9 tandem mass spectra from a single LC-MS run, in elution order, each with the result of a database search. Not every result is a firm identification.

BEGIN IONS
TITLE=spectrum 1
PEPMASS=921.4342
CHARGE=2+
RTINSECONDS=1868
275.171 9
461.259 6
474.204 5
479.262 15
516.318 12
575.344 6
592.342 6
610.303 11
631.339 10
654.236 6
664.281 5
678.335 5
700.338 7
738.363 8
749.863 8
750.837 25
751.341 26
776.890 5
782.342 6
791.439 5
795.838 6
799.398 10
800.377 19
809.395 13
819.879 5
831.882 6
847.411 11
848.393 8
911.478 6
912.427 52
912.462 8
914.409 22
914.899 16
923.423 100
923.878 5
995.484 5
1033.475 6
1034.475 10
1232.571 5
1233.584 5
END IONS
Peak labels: 275.171 y3, 516.318 y5, 631.339 y6, 848.393 y8, 1033.475 y10, 1232.571 y12, 750.837 y14²⁺, 800.377 y15²⁺, 479.262 b4, 610.303 b5, 738.363 b6, 809.395 b7, 912.427 precursor-H2O²⁺, 751.341 y14²⁺ M+1, 1233.584 y12 M+1
Sequences that fit:
* EIVHMQAGQC[Carbamidomethyl]GN[Deamidated]QIGAK	moderate, 80%
* EIVHMQAGQ[Deamidated]C[Carbamidomethyl]GNQIGAK	very low, 10%
* EIVHMQAGQC[Carbamidomethyl]GNQ[Deamidated]IGAK	very low, 5%
Too few site-determining ions to place the modification firmly.
Measured neutral mass: 1840.854 Da

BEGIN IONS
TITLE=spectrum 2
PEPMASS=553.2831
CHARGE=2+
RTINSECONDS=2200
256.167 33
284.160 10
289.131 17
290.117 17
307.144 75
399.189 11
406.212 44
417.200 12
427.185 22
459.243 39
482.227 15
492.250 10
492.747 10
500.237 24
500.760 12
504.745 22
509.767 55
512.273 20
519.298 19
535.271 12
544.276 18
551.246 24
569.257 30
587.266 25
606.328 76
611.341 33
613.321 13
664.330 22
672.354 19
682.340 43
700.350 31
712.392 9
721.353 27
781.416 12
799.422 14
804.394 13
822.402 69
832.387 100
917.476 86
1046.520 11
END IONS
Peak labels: 307.144 y2, 406.212 y3, 519.298 y4, 606.328 y5, 721.353 y6, 804.394 y7, 917.476 y8, 459.243 y8²⁺, 509.767 y9²⁺, 500.237 b5, 587.266 b6, 700.350 b7, 799.422 b8, 289.131 y2-H2O, 290.117 y2-NH3, 500.760 y9-H2O²⁺, 284.160 b3-H2O, 482.227 b5-H2O, 569.257 b6-H2O, 682.340 b7-H2O, 781.416 b8-H2O, 672.354 a7, 544.276 precursor-H2O²⁺, 399.189 internal LT[Dehydrated]DS
Sequences that fit:
* STLT[Dehydrated]DSLVC[Carbamidomethyl]K	low, 55%
* ST[Dehydrated]LTDSLVC[Carbamidomethyl]K	very low, 10%
* anything else	very low, 35%
Too few site-determining ions to place the modification firmly.
Measured neutral mass: 1104.552 Da

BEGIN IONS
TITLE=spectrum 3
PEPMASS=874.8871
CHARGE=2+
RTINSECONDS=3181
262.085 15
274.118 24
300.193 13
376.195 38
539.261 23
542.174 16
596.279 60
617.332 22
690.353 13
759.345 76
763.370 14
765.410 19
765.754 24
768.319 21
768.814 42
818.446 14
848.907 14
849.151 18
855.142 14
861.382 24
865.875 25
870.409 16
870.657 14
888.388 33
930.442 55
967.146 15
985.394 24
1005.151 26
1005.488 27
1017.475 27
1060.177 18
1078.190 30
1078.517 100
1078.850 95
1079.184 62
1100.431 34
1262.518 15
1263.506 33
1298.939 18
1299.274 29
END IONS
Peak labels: 376.195 y3, 539.261 y4, 596.279 y5, 759.345 y6, 888.388 y7, 985.394 y8, 1100.431 y9, 1263.506 y10, 768.814 y12²⁺, 300.193 b3, 861.382 b7, 865.875 precursor-H2O²⁺
Sequences that fit:
* LVSWYDN[Ammonia-loss]EYGYSNR	moderate, 75%
* anything else	very low, 25%
Measured neutral mass: 1747.760 Da

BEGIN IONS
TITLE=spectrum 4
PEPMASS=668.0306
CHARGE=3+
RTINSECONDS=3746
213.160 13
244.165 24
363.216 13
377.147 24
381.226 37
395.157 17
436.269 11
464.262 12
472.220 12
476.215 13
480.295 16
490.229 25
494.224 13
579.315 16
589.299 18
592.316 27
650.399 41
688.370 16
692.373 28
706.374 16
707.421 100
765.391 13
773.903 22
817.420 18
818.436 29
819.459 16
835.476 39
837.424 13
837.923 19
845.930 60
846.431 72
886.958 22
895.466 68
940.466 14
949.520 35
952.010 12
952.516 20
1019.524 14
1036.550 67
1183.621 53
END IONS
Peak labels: 244.165 y2, 381.226 y3, 480.295 y4, 650.399 y6, 707.421 y7, 835.476 y8, 949.520 y9, 1036.550 y10, 1183.621 y11, 592.316 y11²⁺, 692.373 y13²⁺, 773.903 y14²⁺, 817.420 y15²⁺, 845.930 y16²⁺, 895.466 y17²⁺, 952.010 y18²⁺, 213.160 b2, 706.374 b7, 819.459 b8, 363.216 y3-H2O, 1019.524 y10-NH3, 765.391 y14-NH3²⁺, 837.424 y16-NH3²⁺, 886.958 y17-NH3²⁺, 688.370 b7-H2O, 395.157 internal GSYS, 837.923 y16-NH3²⁺ M+1, 846.431 y16²⁺ M+1, 952.516 y18²⁺ M+1
Sequences that fit:
* VLVGSYSIFSNQGGLVHPK	moderate, 75%
* anything else	very low, 25%
Measured neutral mass: 2001.070 Da

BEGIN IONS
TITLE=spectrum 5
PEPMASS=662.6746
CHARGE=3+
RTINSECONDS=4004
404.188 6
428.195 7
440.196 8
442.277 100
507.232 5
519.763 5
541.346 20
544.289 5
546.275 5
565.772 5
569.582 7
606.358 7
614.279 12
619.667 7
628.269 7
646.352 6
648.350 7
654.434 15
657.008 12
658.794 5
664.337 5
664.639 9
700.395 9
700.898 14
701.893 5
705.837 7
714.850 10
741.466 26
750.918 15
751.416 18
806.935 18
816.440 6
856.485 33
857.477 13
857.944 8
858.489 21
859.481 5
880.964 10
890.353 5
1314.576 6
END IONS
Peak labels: 442.277 y4, 541.346 y5, 654.434 y6, 741.466 y7, 856.485 y8, 606.358 y11²⁺, 700.395 y13²⁺, 750.918 y14²⁺, 619.667 y17³⁺, 565.772 b10²⁺, 507.232 b9-H2O²⁺, 614.279 b11-H2O²⁺, 1314.576 b12-H2O, 657.008 precursor-NH3³⁺, 700.898 y13²⁺ M+1, 751.416 y14²⁺ M+1
Sequences that fit:
* EPMQTGMK[Carbamidomethyl]AVDSLVPIGR	very low, 35%
* anything else	moderate, 65%
Measured neutral mass: 1985.002 Da

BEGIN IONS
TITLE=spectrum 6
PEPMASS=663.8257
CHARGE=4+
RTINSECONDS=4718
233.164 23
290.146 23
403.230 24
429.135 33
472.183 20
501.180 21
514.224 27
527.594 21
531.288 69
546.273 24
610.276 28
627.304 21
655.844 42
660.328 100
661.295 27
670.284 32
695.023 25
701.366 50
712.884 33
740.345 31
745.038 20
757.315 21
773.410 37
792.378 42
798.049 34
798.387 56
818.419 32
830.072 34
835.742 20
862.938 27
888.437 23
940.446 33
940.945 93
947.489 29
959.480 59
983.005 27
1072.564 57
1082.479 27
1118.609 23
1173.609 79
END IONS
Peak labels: no assignments
Sequences that fit: no peptide assigned
Measured neutral mass: 2651.274 Da

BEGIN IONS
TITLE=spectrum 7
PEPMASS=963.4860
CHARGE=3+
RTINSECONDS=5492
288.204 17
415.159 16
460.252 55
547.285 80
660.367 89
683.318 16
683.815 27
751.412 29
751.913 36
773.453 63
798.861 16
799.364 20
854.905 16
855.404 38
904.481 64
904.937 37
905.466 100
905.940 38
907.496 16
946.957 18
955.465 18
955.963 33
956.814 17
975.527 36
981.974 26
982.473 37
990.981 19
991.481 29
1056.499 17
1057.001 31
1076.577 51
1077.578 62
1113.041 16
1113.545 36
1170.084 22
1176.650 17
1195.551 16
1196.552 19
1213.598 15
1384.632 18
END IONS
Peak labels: 288.204 y2, 460.252 y4, 547.285 y5, 660.367 y6, 751.913 y14²⁺, 415.159 b4, 1195.551 b11, 854.905 b16²⁺, 1113.545 b21²⁺, 1170.084 b22²⁺, 1213.598 b23²⁺, 683.318 b13-H2O²⁺, 683.815 b13-NH3²⁺, 981.974 b19-NH3²⁺, 956.814 precursor-NH3³⁺, 855.404 b16²⁺ M+1, 982.473 b19-NH3²⁺ M+1, 1196.552 b11 M+1
Sequences that fit:
* NDANPQTHAFVTSPDLVTAM[Oxidation]VLSGDLR picked at isotope +3	moderate, 80%
* anything else	very low, 20%
Measured neutral mass: 2887.436 Da (M+3 peak)

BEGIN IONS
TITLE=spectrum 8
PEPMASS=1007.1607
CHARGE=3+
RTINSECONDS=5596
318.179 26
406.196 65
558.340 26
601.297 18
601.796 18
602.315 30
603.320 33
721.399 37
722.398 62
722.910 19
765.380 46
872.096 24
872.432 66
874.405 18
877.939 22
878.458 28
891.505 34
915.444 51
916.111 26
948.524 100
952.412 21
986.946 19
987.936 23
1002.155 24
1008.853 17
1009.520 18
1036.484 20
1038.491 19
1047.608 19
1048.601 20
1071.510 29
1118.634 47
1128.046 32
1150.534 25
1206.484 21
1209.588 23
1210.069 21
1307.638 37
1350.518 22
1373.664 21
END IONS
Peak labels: 558.340 y5, 721.399 y6, 891.505 y8, 948.524 y9, 1047.608 y10, 1118.634 y11, 722.398 y14²⁺, 1071.510 y19²⁺, 1128.046 y20²⁺, 1209.588 y21²⁺, 1307.638 y23²⁺, 872.096 y23³⁺, 406.196 b3, 602.315 b5, 765.380 b6, 878.458 b7, 1038.491 b8, 872.432 y23³⁺ M+1
Sequences that fit:
* LYEPVYLC[Carbamidomethyl]EVQC[Carbamidomethyl]PEVAVGGIYGVLNR with a sodium ion in place of a proton (+21.982 Da) (unlocalised)	low, 40%
* anything else	low, 60%
Measured neutral mass: 3018.460 Da

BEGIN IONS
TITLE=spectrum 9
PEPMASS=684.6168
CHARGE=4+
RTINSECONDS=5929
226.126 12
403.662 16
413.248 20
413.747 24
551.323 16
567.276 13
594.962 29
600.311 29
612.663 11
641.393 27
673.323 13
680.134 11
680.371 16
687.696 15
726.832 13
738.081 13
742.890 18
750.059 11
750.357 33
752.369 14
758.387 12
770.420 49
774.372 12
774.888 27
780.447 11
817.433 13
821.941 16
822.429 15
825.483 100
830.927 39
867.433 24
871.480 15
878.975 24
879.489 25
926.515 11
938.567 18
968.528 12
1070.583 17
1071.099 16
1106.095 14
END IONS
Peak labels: no assignments
Sequences that fit: unidentified
Measured neutral mass: 2734.438 Da

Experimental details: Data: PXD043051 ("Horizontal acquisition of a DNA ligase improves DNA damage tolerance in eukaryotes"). Species sampled: Adineta vaga. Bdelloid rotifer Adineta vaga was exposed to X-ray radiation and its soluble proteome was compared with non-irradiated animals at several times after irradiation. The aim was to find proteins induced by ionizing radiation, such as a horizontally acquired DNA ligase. Experimental condition: material: whole animal soluble protein extract. The peptides come from proteins digested with trypsin. The mass spectrometer used for acquisition was timsTOF Pro.